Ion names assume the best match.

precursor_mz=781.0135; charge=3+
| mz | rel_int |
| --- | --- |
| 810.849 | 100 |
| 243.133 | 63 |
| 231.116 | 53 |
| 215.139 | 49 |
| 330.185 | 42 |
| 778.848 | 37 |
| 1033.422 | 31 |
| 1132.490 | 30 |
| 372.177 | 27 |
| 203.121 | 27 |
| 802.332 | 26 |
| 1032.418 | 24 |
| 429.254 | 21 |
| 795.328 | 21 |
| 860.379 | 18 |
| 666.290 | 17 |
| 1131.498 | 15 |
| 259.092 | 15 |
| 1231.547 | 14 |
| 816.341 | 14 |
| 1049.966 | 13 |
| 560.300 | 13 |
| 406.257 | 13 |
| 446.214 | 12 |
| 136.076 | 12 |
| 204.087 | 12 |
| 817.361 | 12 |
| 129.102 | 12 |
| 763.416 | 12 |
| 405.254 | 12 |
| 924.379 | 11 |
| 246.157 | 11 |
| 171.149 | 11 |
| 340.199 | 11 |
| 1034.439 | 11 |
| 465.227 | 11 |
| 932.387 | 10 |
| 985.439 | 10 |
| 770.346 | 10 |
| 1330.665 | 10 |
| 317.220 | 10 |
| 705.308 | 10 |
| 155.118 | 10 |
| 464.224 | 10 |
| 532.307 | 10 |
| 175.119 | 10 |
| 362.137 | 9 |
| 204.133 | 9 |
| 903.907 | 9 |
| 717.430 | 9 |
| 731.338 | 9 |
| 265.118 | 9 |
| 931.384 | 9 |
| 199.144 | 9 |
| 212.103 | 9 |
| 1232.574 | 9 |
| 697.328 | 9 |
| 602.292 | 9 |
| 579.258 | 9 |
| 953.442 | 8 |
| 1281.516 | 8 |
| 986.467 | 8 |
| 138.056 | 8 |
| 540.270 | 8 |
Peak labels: 136.08: immonium Y; 175.12: y(1); 212.10: internal-PN; 215.14: a(2); 243.13: b(2); 246.16: y(2); 259.09: internal-EE; 340.20: internal-PNK; 372.18: b(3); 579.26: y(5); 602.29: y(6)-CH4SO; 666.29: y(6); 697.33: internal-PNKDNQ; 705.31: y(12)^2; 731.34: y(7)-CH4SO; 778.85: y(14)-CH4SO^2; 795.33: y(7); 802.33: y(14)-NH3^2; 810.85: y(14)^2; 860.38: y(15)^2; 903.91: y(16)^2; 924.38: y(8); 985.44: y(17)^2; 1034.44: y(9)-H2O; 1049.97: y(18)^2; 1281.52: y(11)
Sequence: LEEYSVPNKDNQEESGM[Oxidation]EAR 99%
PTMs: oxidation on M17
Precursor mass error: +0.5 ppm
Cleavages seen: 13 of 19
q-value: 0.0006
Source protein: CAAX prenyl protease 1 homolog (Zmpste24, Q80W54)
Organism: Mus musculus
Cleavage: one end was not made by the enzyme

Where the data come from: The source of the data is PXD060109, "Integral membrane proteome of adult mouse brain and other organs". Sample source (organism): Mus musculus. Proteins were digested with trypsin.